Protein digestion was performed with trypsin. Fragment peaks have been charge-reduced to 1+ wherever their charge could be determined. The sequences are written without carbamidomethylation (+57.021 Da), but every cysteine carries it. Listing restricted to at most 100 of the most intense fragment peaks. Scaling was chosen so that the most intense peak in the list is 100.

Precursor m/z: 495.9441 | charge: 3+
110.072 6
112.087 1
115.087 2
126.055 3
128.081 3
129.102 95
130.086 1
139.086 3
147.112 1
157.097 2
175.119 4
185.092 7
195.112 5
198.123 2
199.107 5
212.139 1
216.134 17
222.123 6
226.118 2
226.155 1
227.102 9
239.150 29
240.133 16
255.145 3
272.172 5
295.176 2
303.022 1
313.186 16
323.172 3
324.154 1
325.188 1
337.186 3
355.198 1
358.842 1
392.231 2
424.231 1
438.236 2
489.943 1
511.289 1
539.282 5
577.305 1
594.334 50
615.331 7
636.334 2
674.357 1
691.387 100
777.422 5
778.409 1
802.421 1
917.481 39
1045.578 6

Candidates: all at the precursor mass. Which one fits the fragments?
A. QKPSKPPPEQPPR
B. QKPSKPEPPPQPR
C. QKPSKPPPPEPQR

B: QKPSKPEPPPQPR. Matched b and y ions stand at 5 for A, 7 for B and 4 for C.

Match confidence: very high, 99%
Peak labels:
691.39  y(6)
594.33  y(5)
917.48  y(8)
239.15  b(2)-H2O
216.13  internal SK
240.13  b(2)-NH3
313.19  internal KPS
227.10  internal PE
185.09  internal PS
615.33  y(11)++
1045.58  y(9)
272.17  y(2)
539.28  internal PSKPE
777.42  b(7)-H2O
195.11  internal PP
199.11  internal PE-CO
175.12  y(1)
255.15  y(2)-NH3
337.19  b(3)-NH3
323.17  internal PPQ
438.24  b(8)-NH3++
198.12  internal PQ-CO
636.33  internal PSKPEP
226.12  internal PQ
157.10  internal PS-CO
295.18  internal KPS-H2O
226.16  internal KP
674.36  y(6)-NH3
802.42  y(7)-H2O
355.20  internal KPE
489.94  parent-H2O+++
112.09  imm. R-NH3
324.15  internal PEP
325.19  b(6)-NH3++
778.41  b(7)-NH3
577.31  y(5)-NH3